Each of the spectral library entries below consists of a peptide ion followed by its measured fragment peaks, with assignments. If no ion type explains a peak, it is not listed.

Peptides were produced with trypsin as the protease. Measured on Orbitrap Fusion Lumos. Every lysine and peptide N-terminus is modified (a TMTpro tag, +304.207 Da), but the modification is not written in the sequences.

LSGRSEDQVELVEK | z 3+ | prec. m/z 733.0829
[1021.557, 100] = a7, [525.280, 56] = b7++, [703.365, 41] = b10++,
[580.362, 25] = y2, [759.906, 25] = b11++, [451.320, 20] = y1,
[679.431, 16] = y3, [809.440, 14] = b12++, [589.310, 12] = b8++,
[873.961, 11] = b13++, [1049.552, 11] = b7, [1148.686, 10] = y7,
[921.557, 9] = y5, [792.515, 9] = y4, [638.844, 8] = b9++,
[1405.723, 7] = b10, [727.075, 7] = prec-H2O+++, [1617.878, 6] = b12,
[305.215, 6] = tag ion, [418.297, 6] = b1, [562.355, 5] = b3,
[1589.883, 5] = a12, [1518.800, 5] = b11, [467.766, 5] = b6++,
[1160.585, 4] = b8-NH3, [890.474, 3] = y13++, [630.331, 3] = b9-NH3++,
[1746.921, 3] = b13, [1177.611, 3] = b8, [1131.663, 3] = y7-NH3,
[1388.696, 2] = b10-NH3, [359.731, 2] = b4++, [1276.693, 2] = b9,
[1718.918, 2] = a13
Conf.: 0.99

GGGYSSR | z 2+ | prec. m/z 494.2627
[175.119, 100] = y1, [639.343, 92] = b4, [476.280, 84] = b3,
[485.258, 66] = prec-H2O++, [726.374, 62] = b5, [611.347, 55] = a4,
[332.157, 41] = y3-NH3, [245.124, 41] = y2-NH3, [708.361, 33] = b5-H2O,
[262.151, 25] = y2, [626.288, 21] = y6, [698.380, 17] = a5,
[349.183, 15] = y3, [609.263, 13] = y6-NH3, [795.396, 12] = b6-H2O,
[362.237, 11] = b1, [419.257, 11] = b2, [569.266, 9] = y5
Conf.: 0.99

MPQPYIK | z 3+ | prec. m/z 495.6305
[436.254, 100] = b1, [451.319, 54] = y1, [661.365, 49] = b3,
[564.403, 42] = y2, [233.128, 22] = int PY-CO, [824.518, 15] = y4,
[727.466, 14] = y3, [408.259, 12] = a1, [226.118, 11] = int PQ,
[633.370, 11] = a3, [305.214, 9] = tag ion, [261.123, 8] = int PY,
[533.306, 3] = b2, [412.763, 3] = y4++, [921.478, 2] = b5,
[904.455, 1] = b5-NH3
Conf.: 0.99

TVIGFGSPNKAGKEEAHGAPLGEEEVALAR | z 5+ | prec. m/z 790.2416
[1183.630, 100] = y11, [973.492, 88] = y9, [922.189, 61] = b19+++,
[592.318, 54] = y11++, [833.815, 39] = b16+++, [675.436, 37] = b4,
[787.429, 35] = y7, [505.330, 34] = b2, [658.387, 31] = y6,
[529.344, 29] = y5, [1086.577, 28] = y10, [898.512, 27] = b18+++,
[810.139, 26] = b15+++, [430.276, 25] = y4, [1311.688, 22] = y13,
[183.149, 16] = int PL-CO, [120.080, 14] = imm F, [406.262, 12] = b1,
[110.071, 10] = imm H, [1110.599, 9] = y27+++, [359.240, 9] = y3,
[1254.665, 8] = y12, [211.144, 7] = int PL, [246.155, 7] = y2,
[1042.566, 7] = y25+++, [397.207, 6] = int PLGE, [266.125, 6] = int AHG,
[583.313, 5] = y11-H2O++, [526.248, 5] = int PLGEE
Conf.: 0.99

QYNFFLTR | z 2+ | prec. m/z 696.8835
[596.335, 100] = b2, [857.443, 38] = b4, [120.080, 36] = imm F,
[433.273, 35] = b1, [710.378, 34] = b3, [1004.513, 30] = b5,
[568.340, 26] = a2, [305.214, 22] = tag ion, [960.493, 20] = y7,
[797.425, 16] = y6, [536.318, 13] = y4, [688.373, 10] = prec-NH3++,
[259.139, 10] = y2-NH3, [1117.605, 9] = b6
Conf.: 0.99